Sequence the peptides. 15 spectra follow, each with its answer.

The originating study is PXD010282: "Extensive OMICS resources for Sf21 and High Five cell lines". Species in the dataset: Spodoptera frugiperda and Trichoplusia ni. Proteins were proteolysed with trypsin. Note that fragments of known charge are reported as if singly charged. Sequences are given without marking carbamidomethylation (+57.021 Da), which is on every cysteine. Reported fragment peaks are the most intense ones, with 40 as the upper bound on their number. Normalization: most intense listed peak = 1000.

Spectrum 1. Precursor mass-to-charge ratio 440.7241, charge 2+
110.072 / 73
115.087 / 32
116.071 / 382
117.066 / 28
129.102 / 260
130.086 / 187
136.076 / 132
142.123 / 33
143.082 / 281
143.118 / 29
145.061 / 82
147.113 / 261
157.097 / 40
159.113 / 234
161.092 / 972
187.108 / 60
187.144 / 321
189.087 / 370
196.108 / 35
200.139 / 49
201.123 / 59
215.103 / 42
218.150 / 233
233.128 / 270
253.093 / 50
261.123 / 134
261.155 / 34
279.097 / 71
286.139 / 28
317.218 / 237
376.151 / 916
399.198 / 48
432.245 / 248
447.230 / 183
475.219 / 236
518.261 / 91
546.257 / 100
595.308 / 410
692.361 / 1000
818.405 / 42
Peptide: TSPYDVAK
Estimated confidence: almost certain, 99%
Molecular formula: C39H61N9O14
Calculated mass: 879.4338 Da
Order taken from the database: T1-S2
Peak annotations:
- 147.113: y1
- 218.150: y2
- 317.218: y3
- 432.245: y4
- 595.308: y5
- 692.361: y6
- 189.087: b2
- 286.139: b3
- 129.102: y1-H2O
- 130.086: y1-NH3
- 200.139: y2-H2O
- 201.123: y2-NH3
- 161.092: a2
- 187.108: internal-DV-CO
- 215.103: internal-DV
- 233.128: internal-PY-CO
- 261.123: internal-PY
- 279.097: internal-YD
- 376.151: internal-PYD
- 475.219: internal-PYDV
- 546.257: internal-PYDVA
- 136.076: imm Y

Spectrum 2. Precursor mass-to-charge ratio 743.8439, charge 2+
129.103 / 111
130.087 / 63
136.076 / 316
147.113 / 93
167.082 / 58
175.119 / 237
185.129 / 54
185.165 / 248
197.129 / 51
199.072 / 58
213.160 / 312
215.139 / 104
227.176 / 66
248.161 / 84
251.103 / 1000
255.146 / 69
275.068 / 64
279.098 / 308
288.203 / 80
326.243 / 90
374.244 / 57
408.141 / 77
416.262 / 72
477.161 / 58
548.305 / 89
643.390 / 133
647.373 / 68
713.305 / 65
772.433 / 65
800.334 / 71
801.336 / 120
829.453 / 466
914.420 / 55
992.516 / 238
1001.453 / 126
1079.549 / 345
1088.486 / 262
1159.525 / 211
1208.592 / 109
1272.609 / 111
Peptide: DYESYGENLQLR
Estimated confidence: almost certain, 99%
Molecular formula: C64H95N17O24
Calculated mass: 1485.6736 Da
Order taken from the database: D1-Y2, N8-L9
Peak annotations:
- 175.119: y1
- 288.203: y2
- 416.262: y3
- 643.390: y5
- 772.433: y6
- 829.453: y7
- 992.516: y8
- 1079.549: y9
- 1208.592: y10
- 279.098: b2
- 408.141: b3
- 477.161: b4-H2O
- 251.103: a2
- 136.076: imm Y

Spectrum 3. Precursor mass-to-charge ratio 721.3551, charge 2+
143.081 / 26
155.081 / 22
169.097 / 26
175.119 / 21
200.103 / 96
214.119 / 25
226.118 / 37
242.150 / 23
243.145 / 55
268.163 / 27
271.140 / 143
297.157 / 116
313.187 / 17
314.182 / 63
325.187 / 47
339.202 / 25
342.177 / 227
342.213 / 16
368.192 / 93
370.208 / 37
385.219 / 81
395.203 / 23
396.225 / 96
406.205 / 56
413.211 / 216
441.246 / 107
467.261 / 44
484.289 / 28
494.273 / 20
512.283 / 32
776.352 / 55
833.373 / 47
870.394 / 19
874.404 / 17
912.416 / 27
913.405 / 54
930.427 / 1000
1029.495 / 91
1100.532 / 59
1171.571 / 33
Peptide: AAGAAAVPGPSGEGSSR
Estimated confidence: almost certain, 99%
Molecular formula: C58H96N20O23
Calculated mass: 1440.6957 Da
Order taken from the database: P10-E13, G14-S16
Peak annotations:
- 175.119: y1
- 406.205: y4
- 776.352: y8
- 833.373: y9
- 930.427: y10
- 1029.495: y11
- 1100.532: y12
- 1171.571: y13
- 143.081: b2
- 200.103: b3
- 271.140: b4
- 342.177: b5
- 413.211: b6
- 512.283: b7
- 912.416: y10-H2O
- 913.405: y10-NH3
- 395.203: b6-H2O
- 494.273: b7-H2O
- 243.145: a4
- 314.182: a5
- 385.219: a6
- 484.289: a7
- 155.081: internal-PG
- 214.119: internal-AAA
- 242.150: internal-AAV
- 313.187: internal-AAAV
- 325.187: internal-AVPG
- 339.202: internal-AAVP

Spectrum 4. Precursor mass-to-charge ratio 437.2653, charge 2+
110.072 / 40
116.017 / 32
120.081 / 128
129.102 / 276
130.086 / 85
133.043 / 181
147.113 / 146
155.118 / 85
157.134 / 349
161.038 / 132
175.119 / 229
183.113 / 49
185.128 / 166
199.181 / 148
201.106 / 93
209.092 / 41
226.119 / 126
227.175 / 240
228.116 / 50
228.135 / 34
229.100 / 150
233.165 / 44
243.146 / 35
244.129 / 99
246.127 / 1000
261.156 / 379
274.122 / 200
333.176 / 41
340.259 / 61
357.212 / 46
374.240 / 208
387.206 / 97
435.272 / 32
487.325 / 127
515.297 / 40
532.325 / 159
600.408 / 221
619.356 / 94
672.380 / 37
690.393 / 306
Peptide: CLLLINK
Estimated confidence: highly likely, 85%
Competing matches: CILLLNK [less likely, 15%]
Molecular formula: C39H72N10O10S
Calculated mass: 872.5154 Da
Order taken from the database: C1-L2
Peak annotations for the first candidate:
- 147.113: y1
- 261.156: y2
- 374.240: y3
- 487.325: y4
- 600.408: y5
- 274.122: b2
- 387.206: b3
- 129.102: y1-H2O
- 130.086: y1-NH3
- 243.146: y2-H2O
- 244.129: y2-NH3
- 357.212: y3-NH3
- 133.043: a1
- 246.127: a2
- 199.181: internal-LL-CO
- 227.175: internal-LL
- 228.135: internal-IN
- 340.259: internal-LLL

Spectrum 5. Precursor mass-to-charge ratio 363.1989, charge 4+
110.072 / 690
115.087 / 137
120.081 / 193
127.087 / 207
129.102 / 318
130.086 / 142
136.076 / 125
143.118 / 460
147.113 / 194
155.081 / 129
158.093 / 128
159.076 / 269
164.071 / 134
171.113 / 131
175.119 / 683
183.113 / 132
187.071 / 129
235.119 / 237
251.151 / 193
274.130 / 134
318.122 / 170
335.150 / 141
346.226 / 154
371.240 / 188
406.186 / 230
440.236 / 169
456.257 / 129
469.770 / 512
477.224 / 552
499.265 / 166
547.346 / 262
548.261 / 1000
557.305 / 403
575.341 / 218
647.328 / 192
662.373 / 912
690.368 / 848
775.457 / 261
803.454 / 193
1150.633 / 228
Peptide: LDALRPHVAAACR
Estimated confidence: almost certain, 99%
Molecular formula: C61H104N22O17S
Calculated mass: 1448.7671 Da
Order taken from the database: L1-A3, L4-H7
Peak annotations:
- 175.119: y1
- 335.150: y2
- 406.186: y3
- 477.224: y4
- 548.261: y5
- 647.328: y6
- 1150.633: y10
- 803.454: b7
- 158.093: y1-NH3
- 318.122: y2-NH3
- 775.457: a7
- 456.257: internal-DALR
- 110.072: imm H

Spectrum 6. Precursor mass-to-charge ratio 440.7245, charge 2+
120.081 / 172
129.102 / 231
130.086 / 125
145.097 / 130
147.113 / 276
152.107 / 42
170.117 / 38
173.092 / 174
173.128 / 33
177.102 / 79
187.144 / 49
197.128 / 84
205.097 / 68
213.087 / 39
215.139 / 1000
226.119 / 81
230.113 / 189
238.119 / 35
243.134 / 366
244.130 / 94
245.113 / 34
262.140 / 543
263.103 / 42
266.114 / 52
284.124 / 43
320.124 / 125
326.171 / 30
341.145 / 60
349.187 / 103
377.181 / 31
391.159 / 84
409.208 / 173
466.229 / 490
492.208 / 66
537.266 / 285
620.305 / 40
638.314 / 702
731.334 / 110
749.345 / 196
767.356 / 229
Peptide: LETAGFDK
Estimated confidence: almost certain, 99%
Molecular formula: C39H61N9O14
Calculated mass: 879.4338 Da
Order taken from the database: none
Peak annotations:
- 147.113: y1
- 262.140: y2
- 409.208: y3
- 466.229: y4
- 537.266: y5
- 638.314: y6
- 767.356: y7
- 243.134: b2
- 129.102: y1-H2O
- 130.086: y1-NH3
- 244.130: y2-H2O
- 245.113: y2-NH3
- 620.305: y6-H2O
- 749.345: y7-H2O
- 326.171: b3-H2O
- 215.139: a2
- 145.097: internal-TA-CO
- 173.092: internal-TA
- 177.102: internal-GF-CO
- 205.097: internal-GF
- 230.113: internal-TAG
- 263.103: internal-FD
- 320.124: internal-GFD
- 377.181: internal-TAGF
- 391.159: internal-AGFD
- 120.081: imm F

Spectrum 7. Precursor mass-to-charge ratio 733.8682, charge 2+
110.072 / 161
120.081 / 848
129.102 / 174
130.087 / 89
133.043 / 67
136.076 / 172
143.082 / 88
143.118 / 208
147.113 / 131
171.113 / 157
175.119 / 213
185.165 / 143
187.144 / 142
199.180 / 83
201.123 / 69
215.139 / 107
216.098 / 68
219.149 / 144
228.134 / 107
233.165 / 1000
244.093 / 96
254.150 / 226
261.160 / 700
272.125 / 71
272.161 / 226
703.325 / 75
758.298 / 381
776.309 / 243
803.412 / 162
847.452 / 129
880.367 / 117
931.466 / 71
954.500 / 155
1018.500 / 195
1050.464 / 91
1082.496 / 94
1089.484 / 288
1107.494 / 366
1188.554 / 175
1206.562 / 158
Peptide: GITLSQAM[Oxidation]M[Oxidation]DIVR
Estimated confidence: highly likely, 90%
Molecular formula: C60H107N17O21S2
Calculated mass: 1465.7269 Da
Order taken from the database: G1-I2, S5-V12
Peak annotations:
- 175.119: y1
- 1082.496: y9
- 171.113: b2
- 272.161: b3
- 803.412: y7-CH4SO
- 931.466: y8-CH4SO
- 1018.500: y9-CH4SO
- 254.150: b3-H2O
- 143.118: a2

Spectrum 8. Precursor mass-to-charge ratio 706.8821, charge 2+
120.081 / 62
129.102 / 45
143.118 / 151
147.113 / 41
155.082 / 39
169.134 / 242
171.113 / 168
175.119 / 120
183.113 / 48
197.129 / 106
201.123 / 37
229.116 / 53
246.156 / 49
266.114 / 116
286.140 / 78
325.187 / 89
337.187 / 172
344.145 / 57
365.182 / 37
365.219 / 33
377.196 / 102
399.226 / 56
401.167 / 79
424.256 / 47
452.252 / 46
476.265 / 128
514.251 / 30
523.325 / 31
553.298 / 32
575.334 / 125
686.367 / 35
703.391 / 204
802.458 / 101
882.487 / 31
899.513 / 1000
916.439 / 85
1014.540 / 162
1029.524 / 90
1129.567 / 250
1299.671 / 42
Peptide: LGIDDPVQVVMAR
Estimated confidence: almost certain, 99%
Molecular formula: C61H105N17O19S
Calculated mass: 1411.7493 Da
Order taken from the database: none
Peak annotations:
- 175.119: y1
- 246.156: y2
- 377.196: y3
- 476.265: y4
- 575.334: y5
- 703.391: y6
- 802.458: y7
- 899.513: y8
- 1014.540: y9
- 1129.567: y10
- 1299.671: y12
- 171.113: b2
- 399.226: b4
- 514.251: b5
- 686.367: y6-NH3
- 882.487: y8-NH3
- 143.118: a2
- 169.134: internal-PV-CO
- 197.129: internal-PV
- 201.123: internal-ID-CO
- 229.116: internal-ID
- 286.140: internal-GID
- 325.187: internal-PVQ
- 344.145: internal-IDD
- 401.167: internal-GIDD
- 424.256: internal-PVQV
- 523.325: internal-PVQVV

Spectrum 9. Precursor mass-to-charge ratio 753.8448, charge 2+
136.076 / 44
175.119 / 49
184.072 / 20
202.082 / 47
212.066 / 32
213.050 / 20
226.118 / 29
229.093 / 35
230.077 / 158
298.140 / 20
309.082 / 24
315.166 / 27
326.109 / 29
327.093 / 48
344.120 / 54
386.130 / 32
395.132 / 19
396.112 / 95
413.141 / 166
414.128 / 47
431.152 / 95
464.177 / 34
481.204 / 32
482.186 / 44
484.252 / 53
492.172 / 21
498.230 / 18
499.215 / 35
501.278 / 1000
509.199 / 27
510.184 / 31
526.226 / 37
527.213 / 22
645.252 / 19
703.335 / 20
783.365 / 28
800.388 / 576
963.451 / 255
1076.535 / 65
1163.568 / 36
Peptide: DNNSLYPSDPQTR
Estimated confidence: almost certain, 99%
Molecular formula: C62H95N19O25
Calculated mass: 1505.6746 Da
Order taken from the database: D1-N2, S8-D9, P10-T12
Peak annotations:
- 175.119: y1
- 501.278: y4
- 703.335: y6
- 800.388: y7
- 963.451: y8
- 1076.535: y9
- 1163.568: y10
- 230.077: b2
- 344.120: b3
- 431.152: b4
- 484.252: y4-NH3
- 783.365: y7-NH3
- 212.066: b2-H2O
- 213.050: b2-NH3
- 326.109: b3-H2O
- 327.093: b3-NH3
- 413.141: b4-H2O
- 414.128: b4-NH3
- 526.226: b5-H2O
- 527.213: b5-NH3
- 202.082: a2
- 226.118: internal-PQ
- 229.093: internal-NN
- 315.166: internal-NSL
- 136.076: imm Y

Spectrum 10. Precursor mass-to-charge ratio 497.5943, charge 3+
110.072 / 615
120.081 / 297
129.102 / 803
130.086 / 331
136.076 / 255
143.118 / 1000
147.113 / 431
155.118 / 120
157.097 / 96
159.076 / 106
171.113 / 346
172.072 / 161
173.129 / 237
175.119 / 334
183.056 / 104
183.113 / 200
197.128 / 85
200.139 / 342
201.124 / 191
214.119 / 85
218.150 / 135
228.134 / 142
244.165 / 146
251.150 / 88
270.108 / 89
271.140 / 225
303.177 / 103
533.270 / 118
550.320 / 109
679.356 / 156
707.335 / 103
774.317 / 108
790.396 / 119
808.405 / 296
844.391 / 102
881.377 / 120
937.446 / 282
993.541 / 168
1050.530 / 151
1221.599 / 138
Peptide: AVVGNLEEETSSKK
Estimated confidence: almost certain, 99%
Molecular formula: C62H107N17O25
Calculated mass: 1489.7624 Da
Order taken from the database: A1-V2, G4-N5, T10-K13
Peak annotations:
- 147.113: y1
- 550.320: y5
- 679.356: y6
- 808.405: y7
- 937.446: y8
- 1050.530: y9
- 1221.599: y11
- 171.113: b2
- 129.102: y1-H2O
- 130.086: y1-NH3
- 790.396: y7-H2O
- 143.118: a2
- 271.140: internal-VGN

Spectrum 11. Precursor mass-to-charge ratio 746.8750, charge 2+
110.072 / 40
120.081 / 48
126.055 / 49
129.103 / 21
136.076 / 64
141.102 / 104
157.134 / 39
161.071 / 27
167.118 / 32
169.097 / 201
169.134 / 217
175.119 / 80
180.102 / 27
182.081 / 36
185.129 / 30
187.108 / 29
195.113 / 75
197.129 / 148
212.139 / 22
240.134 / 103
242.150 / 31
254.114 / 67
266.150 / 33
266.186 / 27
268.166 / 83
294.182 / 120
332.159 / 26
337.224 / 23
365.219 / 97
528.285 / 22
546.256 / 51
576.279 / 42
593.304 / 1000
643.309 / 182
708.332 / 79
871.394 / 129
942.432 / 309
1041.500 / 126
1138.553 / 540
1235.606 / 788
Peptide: VSAPPVAYDPFSSR
Estimated confidence: almost certain, 99%
Molecular formula: C68H101N17O21
Calculated mass: 1491.7358 Da
Order taken from the database: V1-S2, P10-S13
Peak annotations:
- 175.119: y1
- 593.304: y5
- 708.332: y6
- 871.394: y7
- 942.432: y8
- 1041.500: y9
- 1138.553: y10
- 1235.606: y11
- 187.108: b2
- 332.159: y3-NH3
- 576.279: y5-NH3
- 169.097: b2-H2O
- 240.134: b3-H2O
- 167.118: internal-PP-CO
- 169.134: internal-PV-CO
- 195.113: internal-PP
- 197.129: internal-PV
- 266.150: internal-APP
- 268.166: internal-PVA
- 294.182: internal-PPV
- 365.219: internal-APPV
- 528.285: internal-PPVAY
- 546.256: internal-PVAYD
- 643.309: internal-PPVAYD
- 120.081: imm F
- 136.076: imm Y

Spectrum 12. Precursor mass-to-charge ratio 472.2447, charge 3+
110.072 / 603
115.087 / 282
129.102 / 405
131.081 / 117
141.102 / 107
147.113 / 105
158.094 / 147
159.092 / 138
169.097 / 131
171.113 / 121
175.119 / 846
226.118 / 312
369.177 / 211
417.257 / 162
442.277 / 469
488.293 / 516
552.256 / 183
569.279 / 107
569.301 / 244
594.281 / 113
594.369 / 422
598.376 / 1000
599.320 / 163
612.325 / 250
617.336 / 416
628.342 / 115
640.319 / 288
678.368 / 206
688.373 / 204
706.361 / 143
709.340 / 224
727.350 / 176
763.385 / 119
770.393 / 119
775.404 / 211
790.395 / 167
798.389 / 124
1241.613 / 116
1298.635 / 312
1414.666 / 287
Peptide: WREPASAEANKR
Estimated confidence: almost certain, 99%
Molecular formula: C60H95N21O19
Calculated mass: 1413.7113 Da
Order taken from the database: W1-P4, N10-K11
Peak annotations:
- 175.119: y1
- 417.257: y3
- 488.293: y4
- 617.336: y5
- 688.373: y6
- 775.404: y7
- 569.279: b4
- 640.319: b5
- 727.350: b6
- 798.389: b7
- 158.094: y1-NH3
- 599.320: y5-H2O
- 552.256: b4-NH3
- 709.340: b6-H2O
- 612.325: a5
- 770.393: a7
- 159.092: imm W

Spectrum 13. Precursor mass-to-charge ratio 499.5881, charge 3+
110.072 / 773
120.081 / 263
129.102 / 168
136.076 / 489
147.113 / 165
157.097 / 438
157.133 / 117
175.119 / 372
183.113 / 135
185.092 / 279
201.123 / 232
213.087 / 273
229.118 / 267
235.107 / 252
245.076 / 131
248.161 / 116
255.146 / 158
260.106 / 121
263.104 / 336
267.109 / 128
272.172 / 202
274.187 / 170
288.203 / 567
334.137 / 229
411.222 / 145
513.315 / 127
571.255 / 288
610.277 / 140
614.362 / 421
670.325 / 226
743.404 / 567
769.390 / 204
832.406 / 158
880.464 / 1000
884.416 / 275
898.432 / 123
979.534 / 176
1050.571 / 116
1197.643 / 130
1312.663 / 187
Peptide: SPDFAVHETIQPR
Estimated confidence: almost certain, 99%
Molecular formula: C66H101N19O21
Calculated mass: 1495.7419 Da
Order taken from the database: S1-P2, I10-Q11
Peak annotations:
- 175.119: y1
- 272.172: y2
- 513.315: y4
- 614.362: y5
- 743.404: y6
- 880.464: y7
- 979.534: y8
- 1050.571: y9
- 1197.643: y10
- 1312.663: y11
- 185.092: b2
- 255.146: y2-NH3
- 157.097: a2
- 213.087: internal-PD
- 235.107: internal-DF-CO
- 263.104: internal-DF
- 267.109: internal-HE
- 110.072: imm H
- 120.081: imm F

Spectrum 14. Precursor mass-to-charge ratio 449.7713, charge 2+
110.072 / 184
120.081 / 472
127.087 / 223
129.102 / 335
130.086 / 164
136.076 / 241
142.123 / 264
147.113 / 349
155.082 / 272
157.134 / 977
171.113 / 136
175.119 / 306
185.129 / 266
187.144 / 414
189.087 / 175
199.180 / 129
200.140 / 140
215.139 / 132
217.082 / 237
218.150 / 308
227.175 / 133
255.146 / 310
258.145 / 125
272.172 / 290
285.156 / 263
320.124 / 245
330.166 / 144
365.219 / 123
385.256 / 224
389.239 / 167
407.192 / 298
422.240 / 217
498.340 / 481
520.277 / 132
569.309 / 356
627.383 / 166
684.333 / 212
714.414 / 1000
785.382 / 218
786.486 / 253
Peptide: ALSEILPR
Estimated confidence: almost certain, 99%
Molecular formula: C40H71N11O12
Calculated mass: 897.5284 Da
Order taken from the database: A1-L2, S3-E4
Peak annotations:
- 175.119: y1
- 272.172: y2
- 385.256: y3
- 498.340: y4
- 714.414: y6
- 185.129: b2
- 255.146: y2-NH3
- 157.134: a2
- 330.166: internal-LSE

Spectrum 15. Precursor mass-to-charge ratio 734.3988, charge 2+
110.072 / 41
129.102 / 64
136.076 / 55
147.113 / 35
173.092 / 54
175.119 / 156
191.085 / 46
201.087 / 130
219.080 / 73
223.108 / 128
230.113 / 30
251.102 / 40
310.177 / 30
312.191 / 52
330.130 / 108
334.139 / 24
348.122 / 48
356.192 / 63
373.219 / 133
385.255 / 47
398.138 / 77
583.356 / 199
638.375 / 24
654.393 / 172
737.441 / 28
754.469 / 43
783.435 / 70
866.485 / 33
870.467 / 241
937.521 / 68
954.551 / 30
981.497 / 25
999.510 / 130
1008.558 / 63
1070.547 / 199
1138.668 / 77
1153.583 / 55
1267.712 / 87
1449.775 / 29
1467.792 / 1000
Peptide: AEELAAEVNRPLR
Estimated confidence: almost certain, 99%
Molecular formula: C62H106N20O21
Calculated mass: 1466.7841 Da
Order taken from the database: A1-E2, L4-A5, A6-E7, V8-R10, P11-L12
Peak annotations:
- 175.119: y1
- 385.255: y3
- 754.469: y6
- 954.551: y8
- 1138.668: y10
- 1267.712: y11
- 201.087: b2
- 330.130: b3
- 638.375: y5-NH3
- 737.441: y6-NH3
- 866.485: y7-NH3
- 937.521: y8-NH3
- 1008.558: y9-NH3
- 173.092: a2
- 1467.792: precursor